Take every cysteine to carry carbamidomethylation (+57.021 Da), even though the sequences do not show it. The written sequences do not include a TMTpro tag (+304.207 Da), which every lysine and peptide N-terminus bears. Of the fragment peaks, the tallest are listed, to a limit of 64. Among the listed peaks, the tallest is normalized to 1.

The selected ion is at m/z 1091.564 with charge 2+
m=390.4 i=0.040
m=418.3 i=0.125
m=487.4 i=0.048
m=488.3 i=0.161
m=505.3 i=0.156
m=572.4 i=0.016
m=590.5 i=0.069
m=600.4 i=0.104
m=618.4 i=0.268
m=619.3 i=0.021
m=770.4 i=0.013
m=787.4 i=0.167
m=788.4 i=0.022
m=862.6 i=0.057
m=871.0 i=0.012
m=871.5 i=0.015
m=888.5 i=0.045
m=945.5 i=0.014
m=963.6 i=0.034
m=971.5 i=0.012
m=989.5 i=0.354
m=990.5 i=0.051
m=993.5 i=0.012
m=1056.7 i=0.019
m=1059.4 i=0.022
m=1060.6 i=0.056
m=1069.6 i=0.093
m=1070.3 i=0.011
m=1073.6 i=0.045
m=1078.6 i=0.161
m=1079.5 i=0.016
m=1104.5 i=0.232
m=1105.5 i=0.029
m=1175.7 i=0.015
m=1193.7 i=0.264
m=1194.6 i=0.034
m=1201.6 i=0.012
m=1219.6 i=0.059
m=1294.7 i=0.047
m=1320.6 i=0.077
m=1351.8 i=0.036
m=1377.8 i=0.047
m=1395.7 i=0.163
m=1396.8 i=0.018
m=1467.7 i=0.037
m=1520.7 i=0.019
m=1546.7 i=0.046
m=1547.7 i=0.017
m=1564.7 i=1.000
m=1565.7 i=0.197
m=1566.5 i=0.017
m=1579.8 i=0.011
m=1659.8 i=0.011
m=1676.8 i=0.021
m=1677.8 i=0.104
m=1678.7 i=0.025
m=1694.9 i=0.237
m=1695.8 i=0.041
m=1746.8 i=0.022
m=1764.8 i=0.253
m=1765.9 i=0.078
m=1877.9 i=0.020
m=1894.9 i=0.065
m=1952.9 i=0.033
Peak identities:
a1: 390.4
b1: 418.3
b2-H2O: 487.4
y4: 488.3
b2: 505.3
a3: 590.5
b3-H2O: 600.4
b3: 618.4
b3 iso1: 619.3
y7-NH3: 770.4
y7: 787.4
y7 iso1: 788.4
b5: 862.6
y8-NH3: 871.5
y8: 888.5
b6: 963.6
y9-H2O: 971.5
y9: 989.5
y9 iso1: 990.5
b7-H2O: 1060.6
b7: 1078.6
b7 iso1: 1079.5
y10: 1104.5
y10 iso1: 1105.5
b8-H2O: 1175.7
b8: 1193.7
b8 iso1: 1194.6
y11-H2O: 1201.6
y11: 1219.6
b9: 1294.7
y12: 1320.6
b10-H2O: 1377.8
b10: 1395.7
b10 iso1: 1396.8
y13: 1467.7
y14-H2O: 1546.7
y14: 1564.7
y14 iso1: 1565.7
b12: 1579.8
y15-H2O: 1659.8
b13-H2O: 1676.8
y15: 1677.8
y15 iso1: 1678.7
b13: 1694.9
b13 iso1: 1695.8
y16-H2O: 1746.8
y16: 1764.8
b14: 1765.9
b15: 1894.9
First choice: LSLPFTDDTTPSDAELR [99%]
PTMs: only the fixed ones; Molecular formula: C89[13C]7H153N21[15N]2O34; Theoretical neutral mass: 2181.1126 Da; Bonds covered: 14 of 16; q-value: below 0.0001; Source protein: Bacterial proteasome activator (KY5_4128, A0A291QCA9); Residues: 101-117

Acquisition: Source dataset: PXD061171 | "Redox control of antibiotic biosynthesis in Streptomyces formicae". In terms of species, the sample is from Streptomyces formicae. Experimental condition: material: whole-cell biomass; medium: SFM agar; time: 5 days growth. The peptides result from digestion with trypsin. Precursors were fragmented using CID; instrument: Orbitrap Eclipse. Low-resolution MS/MS; allow 0.5 m/z on fragment masses.